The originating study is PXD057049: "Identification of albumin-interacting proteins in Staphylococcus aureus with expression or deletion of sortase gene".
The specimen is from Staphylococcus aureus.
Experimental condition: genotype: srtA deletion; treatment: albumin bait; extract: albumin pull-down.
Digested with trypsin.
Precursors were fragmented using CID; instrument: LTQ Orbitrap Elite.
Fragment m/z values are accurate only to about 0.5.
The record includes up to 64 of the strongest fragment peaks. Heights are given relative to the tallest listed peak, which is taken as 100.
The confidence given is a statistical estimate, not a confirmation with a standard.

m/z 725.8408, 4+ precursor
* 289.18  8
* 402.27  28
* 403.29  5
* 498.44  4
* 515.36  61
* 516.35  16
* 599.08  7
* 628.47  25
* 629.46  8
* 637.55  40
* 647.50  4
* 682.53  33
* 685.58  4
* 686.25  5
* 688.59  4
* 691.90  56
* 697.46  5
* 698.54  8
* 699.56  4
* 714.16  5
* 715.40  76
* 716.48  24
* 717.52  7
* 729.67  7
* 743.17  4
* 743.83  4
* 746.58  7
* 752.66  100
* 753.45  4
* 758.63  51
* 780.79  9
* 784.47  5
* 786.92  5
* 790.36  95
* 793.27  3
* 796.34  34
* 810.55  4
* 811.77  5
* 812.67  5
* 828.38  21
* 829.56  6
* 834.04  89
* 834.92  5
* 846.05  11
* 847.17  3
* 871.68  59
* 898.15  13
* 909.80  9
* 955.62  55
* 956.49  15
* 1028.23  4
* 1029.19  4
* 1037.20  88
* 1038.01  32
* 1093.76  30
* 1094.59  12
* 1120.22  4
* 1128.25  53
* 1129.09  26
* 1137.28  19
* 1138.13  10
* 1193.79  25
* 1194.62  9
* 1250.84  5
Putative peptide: unassigned
Measured neutral mass: 2899.334 Da